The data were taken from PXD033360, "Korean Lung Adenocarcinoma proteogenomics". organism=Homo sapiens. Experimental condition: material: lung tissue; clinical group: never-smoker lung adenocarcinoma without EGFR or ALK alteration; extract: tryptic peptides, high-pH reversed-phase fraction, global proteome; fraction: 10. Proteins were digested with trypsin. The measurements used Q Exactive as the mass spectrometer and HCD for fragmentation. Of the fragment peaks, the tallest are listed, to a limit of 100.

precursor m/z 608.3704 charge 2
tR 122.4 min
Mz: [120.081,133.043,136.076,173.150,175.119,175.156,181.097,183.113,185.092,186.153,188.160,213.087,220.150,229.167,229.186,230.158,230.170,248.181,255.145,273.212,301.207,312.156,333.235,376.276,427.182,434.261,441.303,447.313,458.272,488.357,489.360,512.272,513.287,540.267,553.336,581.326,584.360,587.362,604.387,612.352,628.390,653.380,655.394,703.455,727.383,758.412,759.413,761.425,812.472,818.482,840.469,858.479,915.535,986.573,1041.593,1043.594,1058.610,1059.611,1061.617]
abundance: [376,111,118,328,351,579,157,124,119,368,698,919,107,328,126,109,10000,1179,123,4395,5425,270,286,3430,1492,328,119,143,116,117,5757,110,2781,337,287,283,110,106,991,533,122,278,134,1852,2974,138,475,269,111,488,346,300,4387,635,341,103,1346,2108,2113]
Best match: [+229.1629]-APDVDIK[+229.1629]
ID confidence: 0.99
Runners-up: none
Theoretical neutral mass: 1214.7276 Da
Error: -1.1 ppm
Matched intensity: 76%
Bonds covered: 6 of 6
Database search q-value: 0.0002
Source protein: Neuroblast differentiation-associated protein AHNAK (AHNAK, Q09666)
Location: 1482-1488
Neutral mass: 1214.726 Da
Interpreted peaks: 185.092: internal PD-CO | 213.087: internal PD | 230.170: tag ion | 273.212: a1+ | 301.207: b1+ | 312.156: internal PDV | 376.276: y1+ | 427.182: internal PDVD | 458.272: y6++ | 489.360: y2+ | 513.287: b3+ | 540.267: internal PDVDI | 584.360: a4+ | 587.362: y3-NH3+ | 604.387: y3+ | 612.352: b4+ | 703.455: y4+ | 727.383: b5+ | 812.472: a6+ | 818.482: y5+ | 840.469: b6+ | 915.535: y6+